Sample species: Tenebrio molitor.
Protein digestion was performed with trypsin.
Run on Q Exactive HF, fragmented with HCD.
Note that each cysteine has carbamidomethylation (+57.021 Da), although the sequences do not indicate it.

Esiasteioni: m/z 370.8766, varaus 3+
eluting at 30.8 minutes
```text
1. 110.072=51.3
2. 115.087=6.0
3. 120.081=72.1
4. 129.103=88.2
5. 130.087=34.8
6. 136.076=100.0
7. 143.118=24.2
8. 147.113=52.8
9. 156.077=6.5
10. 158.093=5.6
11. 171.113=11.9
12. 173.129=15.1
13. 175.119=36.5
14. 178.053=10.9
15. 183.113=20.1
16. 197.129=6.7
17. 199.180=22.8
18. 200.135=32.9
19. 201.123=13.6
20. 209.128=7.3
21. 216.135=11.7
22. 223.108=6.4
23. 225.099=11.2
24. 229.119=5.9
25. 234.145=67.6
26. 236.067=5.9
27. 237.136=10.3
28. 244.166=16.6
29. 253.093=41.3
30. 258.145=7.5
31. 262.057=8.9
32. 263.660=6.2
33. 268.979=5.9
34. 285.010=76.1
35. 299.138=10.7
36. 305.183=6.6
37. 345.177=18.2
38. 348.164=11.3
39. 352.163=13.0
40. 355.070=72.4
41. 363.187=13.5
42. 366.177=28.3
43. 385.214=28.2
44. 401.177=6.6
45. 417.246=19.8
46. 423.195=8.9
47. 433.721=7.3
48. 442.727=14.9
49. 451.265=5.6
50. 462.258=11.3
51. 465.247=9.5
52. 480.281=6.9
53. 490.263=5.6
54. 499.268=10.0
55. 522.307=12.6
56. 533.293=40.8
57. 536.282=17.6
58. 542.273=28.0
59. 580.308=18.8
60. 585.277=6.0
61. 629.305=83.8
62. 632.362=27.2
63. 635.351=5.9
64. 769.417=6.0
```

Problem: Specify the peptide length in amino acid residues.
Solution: Residues: 10.

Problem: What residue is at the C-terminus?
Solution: K = lysine.

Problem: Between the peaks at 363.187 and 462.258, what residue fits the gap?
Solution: Observed difference: 99.071. Matching residue: valine (V). Residue mass: 99.068.

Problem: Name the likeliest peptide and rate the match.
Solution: LLDHVAVESK
Confidence in the match: 0.99

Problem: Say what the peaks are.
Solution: Imm-H 110.072 | y1-H2O 129.103 | y1-NH3 130.087 | y1 147.113 | a2 199.180 | y2-H2O 216.135 | y2 234.145 | y5-H2O++ 258.145 | y3-H2O 345.177 | int. DHV 352.163 | y3 363.187 | int. LDH 366.177 | y7++ 385.214 | int. DHVA 423.195 | y8-H2O++ 433.721 | y8++ 442.727 | y4 462.258 | int. LDHV 465.247 | y9-H2O++ 490.263 | y9++ 499.268 | y5 533.293 | y6 632.362 | y7 769.417